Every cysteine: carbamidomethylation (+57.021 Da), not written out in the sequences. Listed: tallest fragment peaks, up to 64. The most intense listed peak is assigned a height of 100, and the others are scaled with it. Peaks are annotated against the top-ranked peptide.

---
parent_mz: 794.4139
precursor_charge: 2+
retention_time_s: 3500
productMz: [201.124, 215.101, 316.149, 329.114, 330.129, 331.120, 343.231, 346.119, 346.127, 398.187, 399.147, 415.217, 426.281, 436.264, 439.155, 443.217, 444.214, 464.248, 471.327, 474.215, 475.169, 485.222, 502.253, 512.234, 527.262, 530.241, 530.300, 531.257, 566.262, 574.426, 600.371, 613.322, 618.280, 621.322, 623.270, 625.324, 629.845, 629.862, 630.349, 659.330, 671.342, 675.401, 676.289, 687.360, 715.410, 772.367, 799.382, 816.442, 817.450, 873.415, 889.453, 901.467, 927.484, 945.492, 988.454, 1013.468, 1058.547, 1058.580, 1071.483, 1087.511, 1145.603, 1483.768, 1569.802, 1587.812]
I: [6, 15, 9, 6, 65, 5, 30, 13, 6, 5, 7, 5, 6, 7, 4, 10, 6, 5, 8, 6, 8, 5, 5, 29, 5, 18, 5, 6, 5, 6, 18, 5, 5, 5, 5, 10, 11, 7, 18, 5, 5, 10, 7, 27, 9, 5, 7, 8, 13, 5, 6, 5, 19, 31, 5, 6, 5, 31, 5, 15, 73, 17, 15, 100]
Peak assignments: internal LS (201.124), b2 (215.101), internal DLS (316.149), b3 (330.129), y3 (343.231), a4 (415.217), b4 (443.217), y8-H2O++ (464.248), y4 (471.327), internal TDEK (474.215), internal ETDE (475.169), a5 (502.253), b5-H2O (512.234), b5 (530.241), y5 (600.371), b6-H2O (625.324), y11++ (629.845), y12++ (687.360), y6 (715.410), b7 (772.367), y7 (816.442), b8 (873.415), y8-H2O (927.484), y8 (945.492), b9 (988.454), y9 (1058.580), y10 (1145.603), parent (1587.812)
Leading candidate: DVDLSLETDEKPVK - 99%
PTMs: none
Matched intensity: 69%
Bond coverage: 10 of 13
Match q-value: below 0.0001
Organism: Schizosaccharomyces pombe
Order not shown by the fragments: D1-V2, P12-K14

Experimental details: This one is from Schizosaccharomyces pombe 927. Experimental condition: material: mitochondria; extract: anti-cMyc immunoprecipitate. Protein digestion was performed with trypsin. Acquisition instrument: timsTOF Pro.